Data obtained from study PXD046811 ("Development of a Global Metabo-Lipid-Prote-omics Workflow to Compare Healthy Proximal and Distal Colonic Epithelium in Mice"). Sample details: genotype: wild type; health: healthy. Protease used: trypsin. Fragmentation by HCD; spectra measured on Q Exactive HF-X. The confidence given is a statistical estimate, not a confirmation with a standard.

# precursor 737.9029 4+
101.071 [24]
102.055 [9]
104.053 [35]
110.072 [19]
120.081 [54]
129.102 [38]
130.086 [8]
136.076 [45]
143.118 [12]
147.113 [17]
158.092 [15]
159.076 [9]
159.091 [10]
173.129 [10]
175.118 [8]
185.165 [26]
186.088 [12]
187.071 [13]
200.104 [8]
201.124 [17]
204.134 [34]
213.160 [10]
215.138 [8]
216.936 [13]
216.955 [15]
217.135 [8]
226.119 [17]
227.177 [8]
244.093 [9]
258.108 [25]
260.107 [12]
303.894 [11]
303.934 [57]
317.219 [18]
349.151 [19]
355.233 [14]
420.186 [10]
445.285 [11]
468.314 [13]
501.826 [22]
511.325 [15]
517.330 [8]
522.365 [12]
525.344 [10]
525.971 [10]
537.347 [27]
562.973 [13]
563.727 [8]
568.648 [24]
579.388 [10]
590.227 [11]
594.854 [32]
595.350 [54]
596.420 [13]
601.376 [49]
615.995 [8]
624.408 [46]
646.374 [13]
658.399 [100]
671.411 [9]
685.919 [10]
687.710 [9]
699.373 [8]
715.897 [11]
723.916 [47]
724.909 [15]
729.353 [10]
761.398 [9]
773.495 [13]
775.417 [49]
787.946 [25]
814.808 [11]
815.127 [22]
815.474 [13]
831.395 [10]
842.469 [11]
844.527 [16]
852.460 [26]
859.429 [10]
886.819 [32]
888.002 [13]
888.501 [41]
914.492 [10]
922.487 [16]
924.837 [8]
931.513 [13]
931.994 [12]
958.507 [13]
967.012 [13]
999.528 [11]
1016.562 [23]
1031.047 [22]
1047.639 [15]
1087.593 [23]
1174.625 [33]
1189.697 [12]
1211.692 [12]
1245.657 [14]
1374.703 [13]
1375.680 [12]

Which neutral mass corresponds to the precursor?
Evaluating 4 × (m/z − 1.00728) gives 2947.582 Da.

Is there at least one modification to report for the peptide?
No.

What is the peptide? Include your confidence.
HKKLPLTALAQNMQEASAQLEESLLGK
Estimated probability: 0.99

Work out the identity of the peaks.
101.071 (imm. Q), 102.055 (imm. E), 104.053 (imm. M), 110.072 (imm. H), 129.102 (y1-H2O), 130.086 (y1-NH3), 147.113 (y1), 159.076 (internal AS), 173.129 (internal SL-CO), 200.104 (internal AQ), 201.124 (internal SL), 204.134 (y2), 215.138 (internal LT), 227.177 (internal LL), 258.108 (internal QE), 260.107 (internal MQ), 317.219 (y3), 445.285 (b8²⁺), 501.826 (b9²⁺), 517.330 (y5), 537.347 (b10²⁺), 568.648 (b15³⁺), 601.376 (b11²⁺), 646.374 (y6), 658.399 (b12²⁺), 687.710 (b19³⁺), 723.916 (b13²⁺), 775.417 (y7), 787.946 (b14²⁺), 852.460 (b15²⁺), 888.002 (b16²⁺), 888.501 (y8), 922.487 (b17-H2O²⁺), 931.513 (b17²⁺), 958.507 (b18-NH3²⁺), 967.012 (b18²⁺), 999.528 (y9-NH3), 1016.562 (y9), 1031.047 (b19²⁺), 1087.593 (y10), 1174.625 (y11), 1245.657 (y12), 1374.703 (y13)